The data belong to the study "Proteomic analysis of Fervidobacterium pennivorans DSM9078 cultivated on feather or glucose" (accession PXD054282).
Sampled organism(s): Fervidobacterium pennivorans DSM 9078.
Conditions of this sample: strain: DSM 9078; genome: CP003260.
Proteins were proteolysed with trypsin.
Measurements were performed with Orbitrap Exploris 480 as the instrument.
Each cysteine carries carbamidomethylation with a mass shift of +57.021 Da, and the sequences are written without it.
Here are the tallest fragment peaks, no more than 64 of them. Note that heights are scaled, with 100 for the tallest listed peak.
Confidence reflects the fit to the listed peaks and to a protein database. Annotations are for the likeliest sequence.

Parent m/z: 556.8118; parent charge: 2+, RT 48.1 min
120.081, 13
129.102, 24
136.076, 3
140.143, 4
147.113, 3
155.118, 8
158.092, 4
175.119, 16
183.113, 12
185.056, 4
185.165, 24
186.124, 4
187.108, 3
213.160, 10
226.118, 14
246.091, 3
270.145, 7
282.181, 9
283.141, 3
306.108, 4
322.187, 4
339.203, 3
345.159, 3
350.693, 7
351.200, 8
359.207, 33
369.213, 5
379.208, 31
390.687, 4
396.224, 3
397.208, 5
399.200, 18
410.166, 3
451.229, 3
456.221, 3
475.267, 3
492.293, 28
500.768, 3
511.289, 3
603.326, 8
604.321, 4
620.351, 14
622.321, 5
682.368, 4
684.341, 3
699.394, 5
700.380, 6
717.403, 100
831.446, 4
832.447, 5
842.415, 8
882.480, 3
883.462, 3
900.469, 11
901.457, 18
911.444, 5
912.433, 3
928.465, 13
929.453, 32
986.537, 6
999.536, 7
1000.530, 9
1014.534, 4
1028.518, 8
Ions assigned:
m/z 175.119: y1 +R
m/z 322.187: y2 +F
m/z 379.208: y3 +G
m/z 492.293: y4 +L
m/z 620.351: y5 +Q
m/z 717.403: y6 +P
m/z 359.207: y6^2
m/z 831.446: y7 +N
m/z 900.469: y8 +S[-18.0106]
m/z 999.536: y9 +V
m/z 213.160: b2 +IV
m/z 282.181: b3 +S[-18.0106]
m/z 396.224: b4 +N
m/z 158.092: y1-17
m/z 700.380: y6-17
m/z 350.693: y6-17^2
m/z 475.267: b5-18
m/z 603.326: b6-18
m/z 185.165: a2
m/z 226.118: int. PQ
m/z 283.141: int. VS[-18.0106]N
m/z 339.203: int. PQL
m/z 120.081: F immonium
Candidates:
1. IVS[-18.0106]NPQLGFR (0.90)
Mods: dehydration on S3
Calculated monoisotopic mass: 1111.6138 Da
Error: -4.3 ppm
Bonds covered: 9 of 9
Protein match: ABC-type dipeptide transport system, periplasmic component (Ferpe_1462, H9UDD8)
Position in protein: 313-322
Observed mass: 1111.609 Da